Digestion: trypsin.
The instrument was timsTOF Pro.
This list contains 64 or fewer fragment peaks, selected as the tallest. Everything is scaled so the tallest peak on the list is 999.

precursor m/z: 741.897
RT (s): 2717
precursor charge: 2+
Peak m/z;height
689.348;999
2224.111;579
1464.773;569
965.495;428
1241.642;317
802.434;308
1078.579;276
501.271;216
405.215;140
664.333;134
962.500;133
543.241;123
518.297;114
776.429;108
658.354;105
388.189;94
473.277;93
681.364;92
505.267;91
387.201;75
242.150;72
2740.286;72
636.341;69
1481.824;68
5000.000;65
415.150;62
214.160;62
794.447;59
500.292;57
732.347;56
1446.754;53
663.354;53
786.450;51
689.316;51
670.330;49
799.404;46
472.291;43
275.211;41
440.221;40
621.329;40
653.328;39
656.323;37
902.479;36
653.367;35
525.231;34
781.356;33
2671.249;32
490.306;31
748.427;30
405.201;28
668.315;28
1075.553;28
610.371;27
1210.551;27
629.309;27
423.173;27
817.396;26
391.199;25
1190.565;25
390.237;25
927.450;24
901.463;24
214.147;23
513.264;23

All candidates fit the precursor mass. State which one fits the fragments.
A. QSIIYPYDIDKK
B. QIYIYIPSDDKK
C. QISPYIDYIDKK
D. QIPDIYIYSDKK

QIYIYIPSDDKK, listed as B. The counts of b and y ions that match are 2 for A, 14 for B, 6 for C and 5 for D.

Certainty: high, 99%
Peak labels: y6 689.348 | y8 965.495 | y10 1241.642 | y7 802.434 | y9 1078.579 | b4-NH3 501.271 | b3 405.215 | b5-NH3 664.333 | int PSDDK 543.241 | b4 518.297 | b6-H2O 776.429 | b3-NH3 388.189 | b5 681.364 | y4 505.267 | b3-H2O 387.201 | b2 242.150 | int PSDD 415.150 | b6 794.447 | b4-H2O 500.292 | b5-H2O 663.354 | y2 275.211 | int YIY 440.221 | y10++ 621.329 | a5 653.367 | a4 490.306 | b9-H2O 1075.553 | b10-H2O 1190.565 | y3 390.237